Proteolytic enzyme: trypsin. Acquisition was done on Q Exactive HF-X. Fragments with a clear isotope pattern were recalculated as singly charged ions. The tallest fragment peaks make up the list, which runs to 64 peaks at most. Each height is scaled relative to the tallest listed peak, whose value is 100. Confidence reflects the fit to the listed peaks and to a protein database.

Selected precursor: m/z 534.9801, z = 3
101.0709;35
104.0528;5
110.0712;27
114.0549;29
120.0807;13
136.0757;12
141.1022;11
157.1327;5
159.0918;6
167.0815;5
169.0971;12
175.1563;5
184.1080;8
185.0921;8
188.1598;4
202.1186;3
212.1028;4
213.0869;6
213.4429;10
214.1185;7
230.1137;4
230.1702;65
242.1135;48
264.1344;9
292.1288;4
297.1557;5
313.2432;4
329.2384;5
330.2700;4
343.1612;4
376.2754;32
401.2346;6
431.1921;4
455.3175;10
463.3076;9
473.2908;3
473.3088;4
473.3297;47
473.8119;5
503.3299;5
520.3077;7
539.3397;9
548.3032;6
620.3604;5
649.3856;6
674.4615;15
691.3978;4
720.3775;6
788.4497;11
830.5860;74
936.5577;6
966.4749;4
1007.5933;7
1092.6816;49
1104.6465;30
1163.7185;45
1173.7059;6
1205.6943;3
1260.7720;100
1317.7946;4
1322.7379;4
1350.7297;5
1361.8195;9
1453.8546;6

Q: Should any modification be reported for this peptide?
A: Yes. Reportable: acetylation on the N-terminus, a TMT 6/10/11-plex tag on K8 and a TMT 6/10/11-plex tag on K10.

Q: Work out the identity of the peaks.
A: 101.0709 [imm. Q] | 114.0549 [b1+] | 120.0807 [imm. F] | 141.1022 [PA-CO internal] | 169.0971 [PA internal] | 202.1186 [QT-CO internal] | 212.1028 [QT-H2O internal] | 214.1185 [a2+] | 230.1137 [QT internal] | 230.1702 [tag ion] | 242.1135 [b2+] | 343.1612 [b3+] | 376.2754 [y1+] | 431.1921 [PAFD internal] | 455.3175 [y2-H2O+] | 473.2908 [DK(+229.16) internal] | 473.3088 [y4++] | 473.3297 [y2+] | 473.8119 [y4++ isotope] | 620.3604 [FDK(+229.16) internal] | 691.3978 [AFDK(+229.16) internal] | 788.4497 [PAFDK(+229.16) internal] | 830.5860 [y3+] | 1092.6816 [y5+] | 1163.7185 [y6+] | 1260.7720 [y7+] | 1361.8195 [y8+]

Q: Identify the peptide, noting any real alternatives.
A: (+42.01)-AQTPAFDK(+229.16)PK(+229.16), 0.99